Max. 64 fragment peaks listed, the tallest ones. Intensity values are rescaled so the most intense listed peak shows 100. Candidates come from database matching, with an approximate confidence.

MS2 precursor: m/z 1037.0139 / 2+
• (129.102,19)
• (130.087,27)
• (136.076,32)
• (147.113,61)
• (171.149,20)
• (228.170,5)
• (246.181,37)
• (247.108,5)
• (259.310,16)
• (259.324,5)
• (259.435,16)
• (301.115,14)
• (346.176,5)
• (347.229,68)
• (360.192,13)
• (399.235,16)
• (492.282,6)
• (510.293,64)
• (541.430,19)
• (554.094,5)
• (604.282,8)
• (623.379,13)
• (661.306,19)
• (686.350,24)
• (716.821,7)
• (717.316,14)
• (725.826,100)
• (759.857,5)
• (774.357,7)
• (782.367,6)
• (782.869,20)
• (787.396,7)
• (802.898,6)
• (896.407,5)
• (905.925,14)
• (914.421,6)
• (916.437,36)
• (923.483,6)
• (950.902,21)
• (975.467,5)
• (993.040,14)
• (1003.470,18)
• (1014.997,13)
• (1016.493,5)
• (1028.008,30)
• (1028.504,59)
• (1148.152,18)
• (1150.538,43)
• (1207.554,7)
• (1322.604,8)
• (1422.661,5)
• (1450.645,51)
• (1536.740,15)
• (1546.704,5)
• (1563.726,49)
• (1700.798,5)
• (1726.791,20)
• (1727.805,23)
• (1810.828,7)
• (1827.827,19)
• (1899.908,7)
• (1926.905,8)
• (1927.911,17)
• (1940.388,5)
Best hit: RLEASETESFGNEIYTVK (confidence 99%)
Modified residues: none
Elemental formula: C90H141N23O33
Theoretical neutral mass: 2072.0062 Da
Share of listed intensity explained: 77%
Bonds covered: 13 of 17
From protein: mRNA cap guanine-N(7) methyltransferase (RNMT, O43148)
Stretches of unproven order: R1-E3, A4-E6
Labelled peaks:
ion	m/z
b13²⁺	725.826
y3	347.229
y4	510.293
y1	147.113
prec-NH3²⁺	1028.504
b13	1450.645
b14	1563.726
b10	1150.538
y2	246.181
b8	916.437
imm Y	136.076
prec-H2O²⁺	1028.008
y1-NH3	130.087
b6	686.350
b15 13C	1727.805
b15	1726.791
b16	1827.827
y1-H2O	129.102
b12²⁺	661.306
b9	1003.470
b17 13C	1927.911
b3	399.235
b13-NH3²⁺	717.316
int(GNE)	301.115
y5	623.379
b17	1926.905
b11²⁺	604.282
b7	787.396
b13-H2O²⁺	716.821
b11	1207.554
b16-NH3	1810.828
y4-H2O	492.282
y8	923.483
b16²⁺	914.421
b14²⁺	782.367
a9	975.467
b14-NH3	1546.704
y2-H2O	228.170

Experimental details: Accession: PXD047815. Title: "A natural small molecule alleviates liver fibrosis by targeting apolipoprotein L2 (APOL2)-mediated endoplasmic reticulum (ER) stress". Sample organism: Homo sapiens. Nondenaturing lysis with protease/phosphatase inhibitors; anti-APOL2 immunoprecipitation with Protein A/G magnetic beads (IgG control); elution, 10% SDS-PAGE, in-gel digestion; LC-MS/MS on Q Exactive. Experimental condition: strain: LX-2; material: cell lysate; treatment: TGF-β1. Proteins were subjected to digestion with trypsin. The instrument in this experiment was Q Exactive; ions were fragmented by HCD.